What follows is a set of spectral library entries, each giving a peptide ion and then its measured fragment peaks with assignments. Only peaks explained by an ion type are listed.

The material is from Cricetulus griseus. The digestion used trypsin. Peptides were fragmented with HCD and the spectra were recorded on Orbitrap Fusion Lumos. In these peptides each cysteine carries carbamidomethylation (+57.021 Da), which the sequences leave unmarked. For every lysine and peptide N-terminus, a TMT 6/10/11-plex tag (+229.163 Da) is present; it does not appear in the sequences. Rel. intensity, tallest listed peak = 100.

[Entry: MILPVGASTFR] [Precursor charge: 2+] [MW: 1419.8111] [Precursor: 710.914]
          mz         Int.   annotation
--------------------------------------
    120.0809           10        imm F
    158.0925            6       y1-NH3
    175.1191           28           y1
    230.1705          100  cleaved tag
    254.1502            9      int PVG
    305.1612            9       y2-NH3
    322.1879            5           y2
    325.1875            9     int PVGA
    333.2165           28           a1
    361.2115           75           b1
    406.2091            3       y3-NH3
    412.2193            4    int PVGAS
    423.2350            2           y3
    446.3001           13           a2
    474.2950           47           b2
    510.2687            2           y4
    559.3848            5           a3
    587.3796           44           b3
    621.3004            3       y6-NH3
    638.3260            6           y6
    783.5008            5           b5
    816.4376            3       y8-H2O
    817.4268            8       y8-NH3
    834.4476           31           y8
    840.5222            8           b6
    911.5590            4           b7
    947.5312           13           y9
   1060.6150            9          y10
//
Est. probability: 0.99

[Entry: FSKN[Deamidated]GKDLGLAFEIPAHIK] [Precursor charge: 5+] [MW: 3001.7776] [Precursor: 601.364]
          mz         Int.   annotation
--------------------------------------
    120.0809           17        imm F
    141.1024            5    int PA-CO
    169.0973            4       int PA
    209.1035            4       int AH
    223.1556           10    int HI-CO
    230.1705           31  cleaved tag
    251.1506            6       int HI
    277.1187            3       int FE
    306.1565            8      int PAH
    313.7134           38         y3^2
    349.2322            5         y4^2
    376.2766           77           y1
    377.2400            2           b1
    397.7585           18         y5^2
    411.2681            3         b3^2
    419.2404            3     int IPAH
    454.3002            4         y6^2
    468.7817           44         b4^2
    489.2931           16         b7^3
    489.3609           73           y2
    545.9949           14         b9^3
    583.6896           25        b10^3
    584.0239           32   b10^3 iso1
    607.3687           48        b11^3
    607.7028           62   b11^3 iso1
    626.4196           25           y3
    656.3910           27        b12^3
    656.7258           39   b12^3 iso1
    697.4566           16           y4
    699.4056           52        b13^3
    699.7399          100   b13^3 iso1
    733.4358            6         b7^2
    737.1005            7        b14^3
    737.4347           17   b14^3 iso1
    794.5093           32           y5
    818.4874            6         b9^2
    875.0305            6        b10^2
    910.5492           11        b11^2
    936.5562            9           b4
    984.0827            6        b12^2
    984.5845            8   b12^2 iso1
   1048.6046           16        b13^2
   1049.1057           27   b13^2 iso1
   1105.1467            2        b14^2
   1105.6478            5   b14^2 iso1
//
Est. probability: 0.99

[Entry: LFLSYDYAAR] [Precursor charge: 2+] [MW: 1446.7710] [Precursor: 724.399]
          mz         Int.   annotation
--------------------------------------
    120.0809            6        imm F
    136.0755           13        imm Y
    158.0925            6       y1-NH3
    175.1189           25           y1
    230.1702          100  cleaved tag
    315.2595           16           a1
    343.2547           26           b1
    462.3277            3           a2
    480.2572           32           y4
    490.3230           13           b2
    575.4123            5           a3
    603.4065           10           b3
    690.4393           14           b4
    825.5072            4           a5
    845.3783            7           y7
    853.5092            3           b5
    958.4614            5           y8
    968.5291           24           b6
   1105.5294           15           y9
   1131.5902            6           b7
   1202.6328            5           b8
//
Est. probability: 0.90